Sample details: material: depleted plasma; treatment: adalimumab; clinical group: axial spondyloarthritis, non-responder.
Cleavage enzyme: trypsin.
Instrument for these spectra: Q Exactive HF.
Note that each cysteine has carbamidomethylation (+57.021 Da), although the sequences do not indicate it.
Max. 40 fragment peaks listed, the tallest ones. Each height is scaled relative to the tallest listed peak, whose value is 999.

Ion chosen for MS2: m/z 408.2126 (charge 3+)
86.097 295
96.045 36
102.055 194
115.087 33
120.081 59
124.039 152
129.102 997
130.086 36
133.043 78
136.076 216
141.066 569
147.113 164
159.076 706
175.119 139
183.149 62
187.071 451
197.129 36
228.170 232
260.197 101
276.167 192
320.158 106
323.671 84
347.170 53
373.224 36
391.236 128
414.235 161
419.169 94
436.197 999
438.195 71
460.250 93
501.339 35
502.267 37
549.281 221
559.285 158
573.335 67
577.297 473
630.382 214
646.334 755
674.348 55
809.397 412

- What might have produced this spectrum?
  GEVKYPLCTR
Estimated confidence: very high, 99%

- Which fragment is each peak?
  y1: 175.119
y2: 276.167
y3: 436.197
y4: 549.281
y5: 646.334
y5^2: 323.671
y6: 809.397
b2: 187.071
b4: 414.235
b5: 577.297
b6: 674.348
y3-NH3: 419.169
b5-H2O: 559.285
a2: 159.076
int. VK: 228.170
int. VKY: 391.236
immonium L/I: 86.097
immonium E: 102.055
immonium C(cam): 133.043
immonium Y: 136.076

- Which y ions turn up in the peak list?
  y1, y2, y3, y4, y5 and y6.